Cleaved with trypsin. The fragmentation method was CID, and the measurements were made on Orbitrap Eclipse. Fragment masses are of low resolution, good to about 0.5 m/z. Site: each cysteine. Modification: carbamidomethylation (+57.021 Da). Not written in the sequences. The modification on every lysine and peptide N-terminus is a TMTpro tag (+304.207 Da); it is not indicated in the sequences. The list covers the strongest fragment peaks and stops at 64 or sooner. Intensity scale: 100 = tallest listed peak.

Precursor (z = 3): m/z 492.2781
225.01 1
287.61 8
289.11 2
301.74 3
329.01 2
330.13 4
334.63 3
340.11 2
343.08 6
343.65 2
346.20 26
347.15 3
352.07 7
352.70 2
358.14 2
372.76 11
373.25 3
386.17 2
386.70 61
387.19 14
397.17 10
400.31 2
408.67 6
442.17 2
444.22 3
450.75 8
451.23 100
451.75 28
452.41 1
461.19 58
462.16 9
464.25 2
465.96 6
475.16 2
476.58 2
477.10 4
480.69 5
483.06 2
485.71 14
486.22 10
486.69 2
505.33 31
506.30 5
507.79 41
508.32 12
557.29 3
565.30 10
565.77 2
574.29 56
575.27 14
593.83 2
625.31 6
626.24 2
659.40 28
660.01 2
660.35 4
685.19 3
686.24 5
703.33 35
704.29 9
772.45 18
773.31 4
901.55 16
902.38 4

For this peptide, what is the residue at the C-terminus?
It is arginine (R).

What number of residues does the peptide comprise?
Residue count: 11.

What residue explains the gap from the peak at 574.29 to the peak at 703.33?
The difference is 129.04, which corresponds to glutamate (E), residue mass 129.04.

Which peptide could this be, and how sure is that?
SLPGLEIDGNR
P(correct): 99%

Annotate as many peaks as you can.
289.11 → y2
346.20 → y3
461.19 → y4
574.29 → y5
287.61 → y5^2+
703.33 → y6
352.07 → y6^2+
408.67 → y7^2+
485.71 → y9^2+
505.33 → b2
659.40 → b4
772.45 → b5
386.70 → b5^2+
901.55 → b6
451.23 → b6^2+
507.79 → b7^2+
565.30 → b8^2+
593.83 → b9^2+
444.22 → y4-NH3
462.16 → y4 iso1
506.30 → b2 iso1
575.27 → y5 iso1
704.29 → y6 iso1
773.31 → b5 iso1
902.38 → b6 iso1